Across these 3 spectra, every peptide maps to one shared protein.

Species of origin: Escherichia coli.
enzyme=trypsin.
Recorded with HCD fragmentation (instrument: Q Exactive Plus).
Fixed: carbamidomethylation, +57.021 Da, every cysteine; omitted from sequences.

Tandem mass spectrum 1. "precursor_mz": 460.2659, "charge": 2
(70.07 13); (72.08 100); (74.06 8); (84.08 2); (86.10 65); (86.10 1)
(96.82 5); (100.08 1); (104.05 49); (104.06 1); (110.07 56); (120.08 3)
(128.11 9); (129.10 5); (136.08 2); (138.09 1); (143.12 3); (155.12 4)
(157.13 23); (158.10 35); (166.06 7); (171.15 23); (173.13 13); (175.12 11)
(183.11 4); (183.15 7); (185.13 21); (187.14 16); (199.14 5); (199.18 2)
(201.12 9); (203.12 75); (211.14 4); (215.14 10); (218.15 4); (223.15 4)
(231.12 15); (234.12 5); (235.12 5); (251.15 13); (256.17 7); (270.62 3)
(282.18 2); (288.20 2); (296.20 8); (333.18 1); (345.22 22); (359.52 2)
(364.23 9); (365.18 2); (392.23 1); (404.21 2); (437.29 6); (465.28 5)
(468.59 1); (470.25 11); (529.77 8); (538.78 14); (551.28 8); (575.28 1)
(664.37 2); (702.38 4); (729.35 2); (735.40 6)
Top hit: LAALFADAK
Match probability: 99%
What each peak is: K-NH3 immonium at 84.08 | L/I immonium at 86.10 | F immonium at 120.08 | y1-H2O+ at 129.10 | a2+ at 157.13 | b2+ at 185.13 | y2-NH3+ at 201.12 | y2+ at 218.15 | b3+ at 256.17 | y3+ at 333.18 | y4+ at 404.21 | y5+ at 551.28 | y6+ at 664.37 | b7+ at 702.38 | y7+ at 735.40

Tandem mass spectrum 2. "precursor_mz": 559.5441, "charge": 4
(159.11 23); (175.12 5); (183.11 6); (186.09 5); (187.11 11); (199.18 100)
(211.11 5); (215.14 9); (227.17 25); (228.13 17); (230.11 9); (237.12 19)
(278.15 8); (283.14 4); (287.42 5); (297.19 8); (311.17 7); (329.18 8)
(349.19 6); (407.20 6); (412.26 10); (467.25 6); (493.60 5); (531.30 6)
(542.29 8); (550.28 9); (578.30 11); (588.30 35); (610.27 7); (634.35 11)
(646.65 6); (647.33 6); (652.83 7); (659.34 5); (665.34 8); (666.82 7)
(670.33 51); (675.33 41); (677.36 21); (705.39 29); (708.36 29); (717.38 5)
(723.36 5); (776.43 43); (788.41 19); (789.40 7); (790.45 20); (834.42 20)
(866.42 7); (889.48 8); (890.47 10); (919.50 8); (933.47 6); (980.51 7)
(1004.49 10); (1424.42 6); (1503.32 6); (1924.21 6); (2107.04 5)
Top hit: LLASEKDRHEHELVTQAMK
Match probability: 99%
What each peak is: a2+ at 199.18 | b2+ at 227.17 | y2+ at 278.15 | VTQ-H2O internal at 311.17 | VTQ internal at 329.18 | y3+ at 349.19 | y5+ at 578.30 | y16+++ at 646.65 | y11-H2O++ at 652.83 | y17+++ at 670.33 | y6+ at 677.36 | b12++ at 723.36 | y7+ at 790.45 | y8+ at 919.50

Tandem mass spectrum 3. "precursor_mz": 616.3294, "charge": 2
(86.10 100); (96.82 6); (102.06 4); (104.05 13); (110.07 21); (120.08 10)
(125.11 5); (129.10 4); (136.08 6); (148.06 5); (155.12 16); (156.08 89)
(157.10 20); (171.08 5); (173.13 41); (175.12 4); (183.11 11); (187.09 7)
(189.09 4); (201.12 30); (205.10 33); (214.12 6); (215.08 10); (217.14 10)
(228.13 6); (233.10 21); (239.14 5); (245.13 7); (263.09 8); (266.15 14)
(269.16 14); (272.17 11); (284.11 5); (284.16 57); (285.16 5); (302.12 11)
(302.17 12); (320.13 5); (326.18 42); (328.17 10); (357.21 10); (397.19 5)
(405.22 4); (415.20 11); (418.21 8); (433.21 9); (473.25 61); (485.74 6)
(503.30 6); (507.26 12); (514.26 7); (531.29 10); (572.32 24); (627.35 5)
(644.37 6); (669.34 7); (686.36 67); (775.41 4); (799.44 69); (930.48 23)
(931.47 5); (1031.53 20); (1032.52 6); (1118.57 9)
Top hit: LSTMLNVFGLH
Match probability: 99%
What each peak is: L/I immonium at 86.10 | M immonium at 104.05 | H immonium at 110.07 | F immonium at 120.08 | y1+ at 156.08 | ST-H2O internal at 171.08 | a2+ at 173.13 | b2-H2O+ at 183.11 | ST internal at 189.09 | b2+ at 201.12 | TM-CO internal at 205.10 | NV internal at 214.12 | TM-H2O internal at 215.08 | ML-CO internal at 217.14 | LN internal at 228.13 | TM internal at 233.10 | ML internal at 245.13 | y2+ at 269.16 | b3-H2O+ at 284.16 | STM-H2O internal at 302.12 | b3+ at 302.17 | STM internal at 320.13 | y3+ at 326.18 | a4+ at 405.22 | b4-H2O+ at 415.20 | NVFG internal at 418.21 | b4+ at 433.21 | y4+ at 473.25 | y9-H2O++ at 507.26 | y5+ at 572.32 | y6-NH3+ at 669.34 | y6+ at 686.36 | y7+ at 799.44 | y8+ at 930.48 | y9+ at 1031.53 | y10+ at 1118.57

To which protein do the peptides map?
Isochorismate synthase EntC (entC, P0AEJ3).

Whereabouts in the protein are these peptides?
LAALFADAK (57-65), LLASEKDRHEHELVTQAMK (232-250), LSTMLNVFGLH (381-391).

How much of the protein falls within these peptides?
Covered residues: 39/391 (10%).